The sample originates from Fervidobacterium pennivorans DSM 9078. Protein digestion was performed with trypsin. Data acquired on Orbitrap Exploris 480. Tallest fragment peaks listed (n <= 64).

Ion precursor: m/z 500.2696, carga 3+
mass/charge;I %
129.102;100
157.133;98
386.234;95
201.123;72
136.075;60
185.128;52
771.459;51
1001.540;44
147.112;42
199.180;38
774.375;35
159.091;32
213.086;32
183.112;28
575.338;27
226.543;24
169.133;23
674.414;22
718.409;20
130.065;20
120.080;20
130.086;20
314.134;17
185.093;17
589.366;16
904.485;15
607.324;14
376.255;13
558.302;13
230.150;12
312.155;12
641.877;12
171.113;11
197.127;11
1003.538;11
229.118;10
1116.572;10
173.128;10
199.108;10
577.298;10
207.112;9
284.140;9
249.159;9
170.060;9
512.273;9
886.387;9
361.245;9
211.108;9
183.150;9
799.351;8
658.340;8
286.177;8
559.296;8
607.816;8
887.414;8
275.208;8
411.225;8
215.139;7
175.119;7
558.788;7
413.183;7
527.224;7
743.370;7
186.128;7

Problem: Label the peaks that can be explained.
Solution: 147.11 = y1 +K, 275.21 = y2 +K, 376.26 = y3 +T, 589.37 = y5 +NV, 718.41 = y6 +E, 904.49 = y7 +W, 1001.54 = y8 +P, 1116.57 = y9 +D, 558.79 = y9^2, 185.13 = b2 +AL, 286.18 = b3 +T, 129.10 = y1-H2O, 130.09 = y1-NH3, 577.30 = b6-H2O, 157.13 = a2, 314.13 = internal TPD, 413.18 = internal PWE, 527.22 = internal PWEN, 159.09 = immonium W

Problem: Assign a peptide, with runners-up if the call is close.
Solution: ALTPDPWENVTKK 99%

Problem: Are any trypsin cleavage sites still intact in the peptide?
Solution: Number missed: 1, directly after K12.

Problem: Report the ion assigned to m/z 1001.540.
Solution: Ion: y8. m/z: 1001.540. Corresponds to the last 8 residues (PWENVTKK), charge 1+.